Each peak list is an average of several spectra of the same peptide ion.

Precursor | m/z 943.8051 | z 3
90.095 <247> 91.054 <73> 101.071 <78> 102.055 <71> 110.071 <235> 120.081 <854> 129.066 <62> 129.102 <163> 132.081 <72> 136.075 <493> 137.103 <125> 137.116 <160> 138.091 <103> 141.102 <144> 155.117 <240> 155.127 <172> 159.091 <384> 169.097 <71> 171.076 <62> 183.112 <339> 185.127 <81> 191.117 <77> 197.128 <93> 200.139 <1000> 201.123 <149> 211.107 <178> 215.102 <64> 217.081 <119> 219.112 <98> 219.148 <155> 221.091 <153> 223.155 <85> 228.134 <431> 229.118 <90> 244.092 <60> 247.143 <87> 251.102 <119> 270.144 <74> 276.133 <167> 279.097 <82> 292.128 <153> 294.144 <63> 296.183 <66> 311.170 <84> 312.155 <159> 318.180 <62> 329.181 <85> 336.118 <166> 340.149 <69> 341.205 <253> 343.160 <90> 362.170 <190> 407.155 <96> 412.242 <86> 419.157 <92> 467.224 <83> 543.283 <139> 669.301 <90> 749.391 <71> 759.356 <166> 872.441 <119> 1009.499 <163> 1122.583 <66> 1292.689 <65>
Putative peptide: NLTDYGAFVDLGGVDGLLHITDMAWK(+8) [0.90]
PTMs: a heavy SILAC label on K26; Calculated mass: 2828.3935 Da; Matched intensity: 76%; Bond coverage: 11 of 25; From protein: Small ribosomal subunit protein bS1 (rpsA, P0AG67); Protein's organism: Escherichia coli; Order not fixed by the main ion series: N1-L2, D4-D15, G16-L17, T21-D22
Assignments: 101.07 is int(GA-CO); 110.07 is imm H; 120.08 is imm F; 129.07 is int(GA); 136.08 is imm Y; 137.12 is y1-H2O; 155.13 is y1; 159.09 is imm W; 191.12 is int(AF-CO); 200.14 is a2; 201.12 is int(DL-CO); 211.11 is b2-NH3; 215.10 is int(VD); 217.08 is int(TD); 219.11 is int(AF); 219.15 is int(FV-CO); 221.09 is int(YG); 228.13 is b2; 229.12 is int(DL); 247.14 is int(FV); 251.10 is int(DY-CO); 276.13 is int(GAF); 279.10 is int(DY); 292.13 is int(YGA); 311.17 is b3-H2O; 312.16 is b3-NH3; 318.18 is int(AFV); 329.18 is b3; 336.12 is int(DYG); 341.21 is y2; 343.16 is int(DLGG); 362.17 is int(FVD); 407.16 is int(DYGA); 412.24 is y3; 419.16 is int(TDMA); 467.22 is int(HITD); 543.28 is y4; 759.36 is y6; 872.44 is y7; 1009.50 is y8; 1122.58 is y9; 1292.69 is y11

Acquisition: The sample under study is from Escherichia coli. For these spectra the fragmentation method was HCD.